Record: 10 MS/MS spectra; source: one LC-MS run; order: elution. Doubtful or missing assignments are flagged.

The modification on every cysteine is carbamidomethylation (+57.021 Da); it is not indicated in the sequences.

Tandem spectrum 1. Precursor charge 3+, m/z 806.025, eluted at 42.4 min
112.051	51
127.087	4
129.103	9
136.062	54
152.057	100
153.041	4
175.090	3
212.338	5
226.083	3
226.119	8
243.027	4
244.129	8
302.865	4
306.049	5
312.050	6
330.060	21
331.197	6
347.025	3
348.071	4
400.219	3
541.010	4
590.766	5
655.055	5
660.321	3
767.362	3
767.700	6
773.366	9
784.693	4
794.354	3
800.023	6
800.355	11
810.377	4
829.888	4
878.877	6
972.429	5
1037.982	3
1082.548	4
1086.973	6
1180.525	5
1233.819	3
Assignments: y3 +PSK 331.197, y7 810.377, y11 1180.525, y11++ 590.766, y17++ 878.877, y21++ 1086.973, b2 +DK 244.129, b6 660.321, y1-H2O 129.103, y4-H3PO4 400.219, y11-H3PO4 1082.548, y17-H3PO4++ 829.888, y21-H3PO4++ 1037.982, b2-H2O 226.119, prec-H3PO4+++ 773.366, prec-CH4SO+++ 784.693, prec-H2O+++ 800.023, prec-NH3+++ 800.355
Interpretation: DKTESVTSGPM(ox)SPEGSPSKS(ph)PSK 85%
Mods: oxidation on M11 and phosphorylation on S20
Chemical formula: C95H159N26O43PS
Taxon: Homo sapiens

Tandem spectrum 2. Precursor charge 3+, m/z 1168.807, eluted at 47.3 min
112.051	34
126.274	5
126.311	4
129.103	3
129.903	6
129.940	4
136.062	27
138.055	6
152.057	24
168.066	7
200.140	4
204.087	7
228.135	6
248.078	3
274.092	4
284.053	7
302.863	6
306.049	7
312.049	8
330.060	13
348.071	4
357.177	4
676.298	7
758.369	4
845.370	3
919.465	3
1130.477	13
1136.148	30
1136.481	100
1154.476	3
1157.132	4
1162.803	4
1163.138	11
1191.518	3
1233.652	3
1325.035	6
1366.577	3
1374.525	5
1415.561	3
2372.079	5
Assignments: y6 676.298, y10 1191.518, b2 +NL 228.135, b3 +E 357.177, b7 758.369, y1-H2O 129.103, y15-H3PO4++ 845.370, y21-H3PO4++ 1154.476, y24-H3PO4++ 1325.035, a2 200.140, prec-H3PO4+++ 1136.148, prec-H2O+++ 1162.803, prec-NH3+++ 1163.138, prec-H3PO4+++ 13C 1136.481
Interpretation: NLESEGKPEDEGSTEDEGKS(ph)DEEEKPDMEGK 55%

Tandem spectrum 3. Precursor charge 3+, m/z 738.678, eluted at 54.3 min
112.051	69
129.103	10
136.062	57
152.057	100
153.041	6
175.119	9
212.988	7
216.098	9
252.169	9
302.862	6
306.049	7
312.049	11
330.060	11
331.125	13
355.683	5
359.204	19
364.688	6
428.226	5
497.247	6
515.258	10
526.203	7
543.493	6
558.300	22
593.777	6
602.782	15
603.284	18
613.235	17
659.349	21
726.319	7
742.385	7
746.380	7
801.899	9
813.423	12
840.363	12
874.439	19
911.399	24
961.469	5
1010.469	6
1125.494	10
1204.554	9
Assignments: y1 +R 175.119, y3 +PS 359.204, y4 +S(ph) 526.203, y5 +S 613.235, y6 +L 726.319, y7 +N 840.363, y8 +A 911.399, y9 +V 1010.469, y10 +D 1125.494, b5 558.300, b6 +T 659.349, b7 +S 746.380, b8 +Q 874.439, b9 +S 961.469, b11 +QD 1204.554, b11++ 602.782, y4-H3PO4 428.226, y5-H3PO4 515.258, y7-H3PO4 742.385, y8-H3PO4 813.423, b7-H2O++ 364.688, b11-H2O++ 593.777, int(QS) 216.098, int(SQD) 331.125, b11++ 13C 603.284
Interpretation: RQSSVTSQSQDVANLSS(ph)PSR 98%
Mods: phosphorylation on S17
Chemical formula: C84H145N30O38P
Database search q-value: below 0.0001

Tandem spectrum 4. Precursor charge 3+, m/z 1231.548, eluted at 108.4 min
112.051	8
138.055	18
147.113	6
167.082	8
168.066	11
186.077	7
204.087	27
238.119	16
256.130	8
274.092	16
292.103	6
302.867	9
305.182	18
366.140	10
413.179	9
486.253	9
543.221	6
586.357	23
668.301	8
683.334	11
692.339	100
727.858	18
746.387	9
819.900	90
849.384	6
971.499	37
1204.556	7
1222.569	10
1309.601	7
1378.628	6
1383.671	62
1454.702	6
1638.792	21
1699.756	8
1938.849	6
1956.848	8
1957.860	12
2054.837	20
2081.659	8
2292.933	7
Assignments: y1 +K 147.113, y3 +GT 305.182, y6 +PAL 586.357, y7 +C 746.387, y10 +PGA 971.499, y10++ 486.253, y16 1383.671, y16++ 692.339, y17 +A 1454.702, y17++ 727.858, y19 +PS 1638.792, y19++ 819.900, b12 1222.569, b13 +S 1309.601, b20 2054.837, y16-H2O++ 683.334, b12-H2O 1204.556, b14-H3PO4 1378.628, b17-H3PO4 1699.756, b20-H3PO4 1956.848, b23-NH3 2292.933, int(PSA-H2O) 238.119, int(PSA) 256.130, int(PGGGGS) 413.179, b20-H3PO4 13C 1957.860
Interpretation: (ac)-AEPSAATQSHSISS(ph)SSFGAEPSAPGGGGSPGACPALGTK 45% or (ac)-AEPSAATQSHSISSSS(ph)FGAEPSAPGGGGSPGACPALGTK 20% or (ac)-AEPSAATQSHSISSS(ph)SFGAEPSAPGGGGSPGACPALGTK 20%
The site of the modification is ambiguous.
Taxon: Homo sapiens

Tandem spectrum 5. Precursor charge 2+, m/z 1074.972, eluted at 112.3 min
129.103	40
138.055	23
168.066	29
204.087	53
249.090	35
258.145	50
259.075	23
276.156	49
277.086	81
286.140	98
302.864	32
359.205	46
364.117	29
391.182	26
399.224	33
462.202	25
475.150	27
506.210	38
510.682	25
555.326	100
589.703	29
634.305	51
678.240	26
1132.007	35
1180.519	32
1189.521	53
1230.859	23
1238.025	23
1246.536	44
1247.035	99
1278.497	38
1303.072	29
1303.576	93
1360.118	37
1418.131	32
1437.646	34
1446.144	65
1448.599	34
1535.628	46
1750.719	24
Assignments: y11 1278.497, y13 +GL 1448.599, y14 +S 1535.628, y16 +SQ 1750.719, b3 +GDI 286.140, b4 +I 399.224, y1-H2O 129.103, y4-H3PO4 462.202, y11-H3PO4 1180.519, y14-H3PO4 1437.646, a3 258.145
Interpretation: GDIISQSGLSNSTESLDS(ph)MK 75% or GDIISQSGLSNSTES(ph)LDSMK 10%
The site of the modification is ambiguous.
Taxon: Homo sapiens

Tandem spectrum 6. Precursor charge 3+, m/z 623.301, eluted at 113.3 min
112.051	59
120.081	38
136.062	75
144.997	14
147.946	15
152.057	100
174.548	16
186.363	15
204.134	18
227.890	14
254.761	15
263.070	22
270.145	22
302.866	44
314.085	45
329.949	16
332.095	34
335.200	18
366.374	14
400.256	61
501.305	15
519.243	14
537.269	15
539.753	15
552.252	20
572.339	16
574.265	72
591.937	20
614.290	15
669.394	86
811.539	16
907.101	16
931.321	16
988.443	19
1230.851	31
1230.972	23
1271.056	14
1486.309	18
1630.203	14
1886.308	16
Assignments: y2 +GK 204.134, y4 +PV 400.256, y5 +T 501.305, y6 +A 572.339, y7 +P 669.394, y7++ 335.200, b2 +M(ox)D 263.070, b3-H2O 332.095, b10-H3PO4 988.443, int(PAT) 270.145
Interpretation: M(ox)DSAVQAS(ph)LSLPATPVGK 35% or M(ox)DSAVQASLS(ph)LPATPVGK 30% or M(ox)DS(ph)AVQASLSLPATPVGK 25%
The site of the modification is ambiguous.
Taxon: Homo sapiens

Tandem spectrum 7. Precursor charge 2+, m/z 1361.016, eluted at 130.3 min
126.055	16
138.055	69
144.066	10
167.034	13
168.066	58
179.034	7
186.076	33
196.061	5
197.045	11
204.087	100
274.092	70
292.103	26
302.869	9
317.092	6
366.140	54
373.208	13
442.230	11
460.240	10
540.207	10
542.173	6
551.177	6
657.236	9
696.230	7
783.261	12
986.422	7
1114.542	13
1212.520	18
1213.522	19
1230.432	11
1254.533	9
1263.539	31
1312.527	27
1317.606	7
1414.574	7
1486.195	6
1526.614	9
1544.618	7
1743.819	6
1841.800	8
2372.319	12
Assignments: y3 +PEK 373.208, y4 +S(ph) 540.207, y8 986.422, y10 +PE 1212.520, y12 +SD 1414.574, b5 551.177, y4-H3PO4 442.230, y10-H3PO4 1114.542, b3-H2O 317.092, b6-H2O 696.230, b7-H3PO4 783.261, y10 13C 1213.522
Interpretation: SSCSEYS(ph)PSIESDPEGFEIS(ph)PEK 70% or SSCSEYSPS(ph)IESDPEGFEIS(ph)PEK 10%
The site of the modification is ambiguous.
Taxon: Homo sapiens

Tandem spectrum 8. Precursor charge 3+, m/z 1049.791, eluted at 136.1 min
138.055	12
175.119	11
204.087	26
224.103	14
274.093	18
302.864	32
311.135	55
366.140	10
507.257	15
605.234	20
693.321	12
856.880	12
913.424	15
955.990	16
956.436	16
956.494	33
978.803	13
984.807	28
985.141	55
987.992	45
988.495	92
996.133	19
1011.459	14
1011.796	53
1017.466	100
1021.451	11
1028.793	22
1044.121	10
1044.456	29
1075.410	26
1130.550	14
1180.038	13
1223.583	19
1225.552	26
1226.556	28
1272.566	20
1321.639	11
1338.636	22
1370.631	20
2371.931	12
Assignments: y1 +R 175.119, y10 1225.552, y11 +I 1338.636, y16++ 987.992, b6 605.234, y16-CH4SO++ 955.990, b3-H3PO4 224.103, b4-H3PO4 311.135, b6-H3PO4 507.257, b8-H3PO4 693.321, b12-H3PO4 1075.410, b24-H3PO4++ 1272.566, prec-NH3+++ 1044.121, y16-CH4SO++ 13C 956.494, y16++ 13C 988.495, prec-NH3+++ 13C 1044.456, y10 13C 1226.556
Interpretation: S(ph)PGSPVGEGTGS(ph)PPKWQIGEQEFEALM(ox)R 65% or S(ph)PGSPVGEGT(ph)GSPPKWQIGEQEFEALM(ox)R 15% or SPGS(ph)PVGEGTGS(ph)PPKWQIGEQEFEALM(ox)R 5%
The site of the modification is ambiguous.
Taxon: Homo sapiens

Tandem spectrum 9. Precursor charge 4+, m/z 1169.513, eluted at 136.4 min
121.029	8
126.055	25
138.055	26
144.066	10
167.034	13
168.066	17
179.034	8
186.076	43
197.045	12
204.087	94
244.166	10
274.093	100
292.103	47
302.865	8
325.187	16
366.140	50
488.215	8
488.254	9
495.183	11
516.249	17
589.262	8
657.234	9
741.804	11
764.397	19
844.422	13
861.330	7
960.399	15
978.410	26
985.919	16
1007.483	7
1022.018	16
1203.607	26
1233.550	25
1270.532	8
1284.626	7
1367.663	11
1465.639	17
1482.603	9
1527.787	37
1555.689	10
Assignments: y12 1482.603, y12++ 741.804, y16++ 985.919, b9 978.410, b8-H2O 861.330, b9-H2O 960.399
Interpretation: SESGEEM(ox)LVPFQDTPVEVEQNTELPDYLPEDES(ph)PTKEQDK 50%

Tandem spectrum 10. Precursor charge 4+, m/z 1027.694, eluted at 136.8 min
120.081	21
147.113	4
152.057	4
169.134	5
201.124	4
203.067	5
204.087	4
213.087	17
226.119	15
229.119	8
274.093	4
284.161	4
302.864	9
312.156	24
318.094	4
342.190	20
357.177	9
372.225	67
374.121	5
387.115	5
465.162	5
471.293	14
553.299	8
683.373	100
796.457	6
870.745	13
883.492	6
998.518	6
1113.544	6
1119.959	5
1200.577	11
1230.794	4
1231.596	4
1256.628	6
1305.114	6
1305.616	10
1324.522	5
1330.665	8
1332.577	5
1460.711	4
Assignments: y1 +K 147.113, y3 +PQ 372.225, y4 +V 471.293, y6 +PD 683.373, y6++ 342.190, y7 +I 796.457, y8 +S 883.492, y9 +D 998.518, y10 +D 1113.544, y11 +S 1200.577, b2 +VE 229.119, b3 +Q 357.177, b5 +PV 553.299, b11 1231.596, b12 +V 1330.665, b23++ 1324.522, b20-H3PO4++ 1119.959, a2 201.124, int(DS) 203.067, int(PD) 213.087, int(QP) 226.119, int(VPD) 312.156, int(SDD) 318.094, int(FSDD) 465.162, Imm-F 120.081
Interpretation: VEQPVPDHSELVEDS(ph)S(ph)PDSEPVDLFSDDSIPDVPQK 40% or VEQPVPDHSELVEDSS(ph)PDS(ph)EPVDLFSDDSIPDVPQK 35% or VEQPVPDHSELVEDS(ph)SPDS(ph)EPVDLFSDDSIPDVPQK 10%
The site of the modification is ambiguous.
Taxon: Homo sapiens

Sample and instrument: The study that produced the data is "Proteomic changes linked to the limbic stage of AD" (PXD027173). Biological source: Homo sapiens. Sample details: material: brain tissue, entorhinal cortex; clinical group: Alzheimer's disease (Braak stage III-IV); extract: Fe(III)-IMAC phosphopeptide enrichment. The protease used was trypsin. Spectra were recorded on Q Exactive HF using HCD fragmentation.